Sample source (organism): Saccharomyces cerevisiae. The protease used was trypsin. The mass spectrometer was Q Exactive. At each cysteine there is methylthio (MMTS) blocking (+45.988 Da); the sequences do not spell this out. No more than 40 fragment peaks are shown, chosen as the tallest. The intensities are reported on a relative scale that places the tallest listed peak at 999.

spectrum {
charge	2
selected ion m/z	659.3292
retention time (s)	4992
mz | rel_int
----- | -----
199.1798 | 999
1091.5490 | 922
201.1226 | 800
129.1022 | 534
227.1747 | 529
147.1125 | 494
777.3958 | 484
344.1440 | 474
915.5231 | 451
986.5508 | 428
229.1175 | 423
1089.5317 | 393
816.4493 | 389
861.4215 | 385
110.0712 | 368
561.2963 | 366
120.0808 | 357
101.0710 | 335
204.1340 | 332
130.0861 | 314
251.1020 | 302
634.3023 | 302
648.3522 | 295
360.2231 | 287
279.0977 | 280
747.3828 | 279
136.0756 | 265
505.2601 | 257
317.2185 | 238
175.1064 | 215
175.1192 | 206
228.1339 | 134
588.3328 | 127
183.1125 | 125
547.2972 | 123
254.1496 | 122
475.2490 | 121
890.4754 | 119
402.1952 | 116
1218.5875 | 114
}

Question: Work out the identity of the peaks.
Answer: {"y(1)-H2O": 129.1022, "y(1)-NH3": 130.0861, "y(1)": 147.1125, "a(2)": 201.1226, "y(2)": 204.1340, "b(2)": 229.1175, "b(3)": 344.1440, "y(5)": 505.2601, "y(6)": 634.3023, "y(7)": 747.3828, "y(8)": 861.4215, "y(10)": 1089.5317, "y(11)": 1218.5875}

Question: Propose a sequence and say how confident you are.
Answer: VEDLNLESVDGK
Match confidence: high, 99%

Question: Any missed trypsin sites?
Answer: None present.

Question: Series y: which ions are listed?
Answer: y1, y2, y5, y6, y7, y8, y10 and y11.

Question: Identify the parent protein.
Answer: DNA mismatch repair protein MLH1 (MLH1, P38920), residues 233 to 244.